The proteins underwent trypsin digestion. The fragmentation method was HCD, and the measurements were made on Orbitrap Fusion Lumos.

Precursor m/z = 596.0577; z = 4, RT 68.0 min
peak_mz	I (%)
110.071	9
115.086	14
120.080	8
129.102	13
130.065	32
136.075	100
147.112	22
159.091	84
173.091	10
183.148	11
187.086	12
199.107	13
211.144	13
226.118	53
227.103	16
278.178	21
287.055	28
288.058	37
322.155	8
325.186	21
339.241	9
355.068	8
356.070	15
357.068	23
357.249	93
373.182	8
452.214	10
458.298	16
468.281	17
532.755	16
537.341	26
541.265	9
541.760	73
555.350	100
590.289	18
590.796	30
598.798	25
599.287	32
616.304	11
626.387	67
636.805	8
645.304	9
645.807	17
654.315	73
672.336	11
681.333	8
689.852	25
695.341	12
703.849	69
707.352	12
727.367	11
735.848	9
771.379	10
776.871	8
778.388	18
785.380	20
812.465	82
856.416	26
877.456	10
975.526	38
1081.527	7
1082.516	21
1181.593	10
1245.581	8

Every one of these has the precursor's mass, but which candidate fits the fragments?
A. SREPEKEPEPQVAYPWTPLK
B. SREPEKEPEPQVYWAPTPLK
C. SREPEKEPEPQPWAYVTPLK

Answer: B
In terms of matched b and y ions, the counts are 13 for A, 17 for B and 11 for C.

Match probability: 99%
Annotated peaks:
555.350 y5
136.075 immonium Y
357.249 y3
159.091 immonium W
812.465 y7
654.315 b11++
541.760 b9++
703.849 b12++
626.387 y6
226.118 int. PQ
975.526 y8
856.416 b7
537.341 y5-H2O
147.112 y1
278.178 y5++
325.186 int. PQV
1082.516 b9
785.380 b13++
590.289 b10++
645.807 b11-NH3++
227.103 int. EP
458.298 y4
532.755 b9-H2O++
211.144 int. PL
129.102 y1-H2O
199.107 int. PT
695.341 b12-NH3++
727.367 b6
183.148 int. PL-CO
452.214 int. PEPQ
645.304 b11-H2O++
339.241 y3-H2O
776.871 b13-NH3++
373.182 b3